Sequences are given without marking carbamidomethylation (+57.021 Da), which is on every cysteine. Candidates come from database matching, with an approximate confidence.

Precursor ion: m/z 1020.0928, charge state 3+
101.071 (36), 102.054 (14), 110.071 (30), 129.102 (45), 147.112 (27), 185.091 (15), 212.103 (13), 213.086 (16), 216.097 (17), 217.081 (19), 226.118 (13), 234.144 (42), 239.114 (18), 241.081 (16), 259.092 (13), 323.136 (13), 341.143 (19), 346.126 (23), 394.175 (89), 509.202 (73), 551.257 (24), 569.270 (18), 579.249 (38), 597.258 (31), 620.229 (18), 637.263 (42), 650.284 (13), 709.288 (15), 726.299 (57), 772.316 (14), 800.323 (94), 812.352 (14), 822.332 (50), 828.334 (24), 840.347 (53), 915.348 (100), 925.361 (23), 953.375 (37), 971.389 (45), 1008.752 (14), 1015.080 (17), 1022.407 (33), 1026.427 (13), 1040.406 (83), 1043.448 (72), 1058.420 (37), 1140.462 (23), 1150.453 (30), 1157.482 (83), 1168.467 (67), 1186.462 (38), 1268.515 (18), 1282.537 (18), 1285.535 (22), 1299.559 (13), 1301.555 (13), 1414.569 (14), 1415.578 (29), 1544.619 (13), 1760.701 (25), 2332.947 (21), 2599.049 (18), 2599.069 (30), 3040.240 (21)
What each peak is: imm(Q) 101.071, a1 102.054, imm(H) 110.071, y1-H2O 129.102, y1 147.112, b2-H2O 213.086, internal SQ 216.097, internal SE 217.081, y2 234.144, internal TH 239.114, internal EE-H2O 241.081, internal EE 259.092, b3-H2O 341.143, internal SEE 346.126, y3 394.175, y4 509.202, a5 569.270, y9²⁺ 579.249, b5 597.258, y5-NH3 620.229, y5 637.263, b11²⁺ 650.284, b6-NH3 709.288, b6 726.299, y12²⁺ 772.316, y6 800.323, a7 812.352, b7-H2O 822.332, y13-NH3²⁺ 828.334, b7 840.347, y7 915.348, b8-H2O 953.375, b8 971.389, y8-NH3 1026.427, b9-H2O 1040.406, y8 1043.448, b9 1058.420, y9-NH3 1140.462, y9 1157.482, b10-H2O 1168.467, b10 1186.462, y10-NH3 1268.515, b11-NH3 1282.537, y10 1285.535, b11 1299.559, y11 1414.569, y19 2332.947, y21 2599.069
Best candidate: ETQTHENMSQLSEEEQNKDYQDCSK
Conf.: confident, 99%
Modifications: only the fixed ones | Elemental formula: C121H188N36O53S2 | Calculated mass: 3057.2564 Da | Share of listed intensity explained: 84% | Bond coverage: 20 of 24 | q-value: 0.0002 | Precursor neutral mass: 3057.257 Da

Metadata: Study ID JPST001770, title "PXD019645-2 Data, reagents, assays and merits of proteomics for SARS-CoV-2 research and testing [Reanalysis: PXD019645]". The peptides result from digestion with trypsin. The measurements were made on Orbitrap Fusion Lumos.